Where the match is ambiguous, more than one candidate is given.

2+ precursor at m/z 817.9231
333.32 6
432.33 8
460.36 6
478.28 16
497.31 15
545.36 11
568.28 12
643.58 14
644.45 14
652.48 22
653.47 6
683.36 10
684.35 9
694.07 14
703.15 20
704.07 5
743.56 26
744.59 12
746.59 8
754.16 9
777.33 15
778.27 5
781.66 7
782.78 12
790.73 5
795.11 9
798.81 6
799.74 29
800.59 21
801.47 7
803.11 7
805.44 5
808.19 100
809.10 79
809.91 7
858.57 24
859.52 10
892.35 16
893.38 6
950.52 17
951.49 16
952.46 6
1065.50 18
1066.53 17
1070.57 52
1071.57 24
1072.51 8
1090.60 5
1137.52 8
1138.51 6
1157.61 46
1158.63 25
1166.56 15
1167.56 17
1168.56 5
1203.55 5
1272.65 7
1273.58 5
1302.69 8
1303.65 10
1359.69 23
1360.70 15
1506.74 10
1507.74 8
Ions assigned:
y3	333.32
y4	432.33
y5	545.36
y6	644.45
y7	743.56
y8	858.57
y10	1070.57
y11	1157.61
y12	1272.65
y13	1359.69
y14	1506.74
y14++	754.16
b4	478.28
b7	777.33
b8	892.35
b10	1090.60
b11	1203.55
b12	1302.69
b4-H2O	460.36
y7 isotope	744.59
b7 isotope	778.27
y8 isotope	859.52
b8 isotope	893.38
y10 isotope	1071.57
y11 isotope	1158.63
y12 isotope	1273.58
y13 isotope	1360.70
y14 isotope	1507.74
Peptide: KFSDSPDDVVIVSAR [almost certain]
Formula: C71H115N19O25; Theoretical neutral mass: 1633.8312 Da; Residues the ladder does not order: P6-D7, S13-R15

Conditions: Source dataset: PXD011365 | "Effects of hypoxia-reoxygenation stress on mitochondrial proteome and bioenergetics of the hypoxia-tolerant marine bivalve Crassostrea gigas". The specimen is from Magallana gigas. Recorded for this sample: material: gill mitochondria; extract: phosphoprotein-enriched mitochondrial proteins. Digestion protease: trypsin. The fragment scans are low resolution (about ±0.5 m/z).